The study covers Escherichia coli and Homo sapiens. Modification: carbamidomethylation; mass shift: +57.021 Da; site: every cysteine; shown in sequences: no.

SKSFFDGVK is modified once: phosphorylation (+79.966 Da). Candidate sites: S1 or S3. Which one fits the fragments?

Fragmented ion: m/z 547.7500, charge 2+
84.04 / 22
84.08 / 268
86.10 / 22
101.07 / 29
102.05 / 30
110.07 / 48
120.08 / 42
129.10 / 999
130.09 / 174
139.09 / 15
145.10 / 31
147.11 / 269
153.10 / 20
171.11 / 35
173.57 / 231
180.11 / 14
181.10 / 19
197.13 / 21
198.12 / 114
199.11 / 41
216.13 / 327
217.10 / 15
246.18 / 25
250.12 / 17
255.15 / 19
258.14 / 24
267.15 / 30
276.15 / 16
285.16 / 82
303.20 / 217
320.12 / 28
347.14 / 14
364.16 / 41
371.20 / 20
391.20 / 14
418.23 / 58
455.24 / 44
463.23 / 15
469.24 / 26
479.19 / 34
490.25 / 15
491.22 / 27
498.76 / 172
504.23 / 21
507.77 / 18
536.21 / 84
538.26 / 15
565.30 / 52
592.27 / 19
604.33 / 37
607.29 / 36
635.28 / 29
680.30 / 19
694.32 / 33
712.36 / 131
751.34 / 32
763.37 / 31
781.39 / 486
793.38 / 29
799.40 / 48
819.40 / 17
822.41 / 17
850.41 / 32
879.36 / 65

Result: site S3, SKS[Phospho]FFDGVK. For b2 at 216.13, y8++ at 504.23 and y7 at 879.36, S3 gives a match and placement on S1 gives none.

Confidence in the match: almost certain, 99%
What each peak is:
- 84.08: K-NH3 immonium
- 120.08: F immonium
- 129.10: y1-H2O
- 130.09: y1-NH3
- 147.11: y1
- 198.12: b2-H2O
- 199.11: b2-NH3
- 216.13: b2
- 246.18: y2
- 285.16: b3-H3PO4
- 303.20: y3
- 320.12: internal FDG
- 391.20: y7-H3PO4++
- 418.23: y4
- 455.24: y8-H3PO4++
- 498.76: parent-H3PO4++
- 504.23: y8++
- 565.30: y5
- 694.32: b6-H3PO4
- 712.36: y6
- 751.34: b7-H3PO4
- 781.39: y7-H3PO4
- 850.41: b8-H3PO4
- 879.36: y7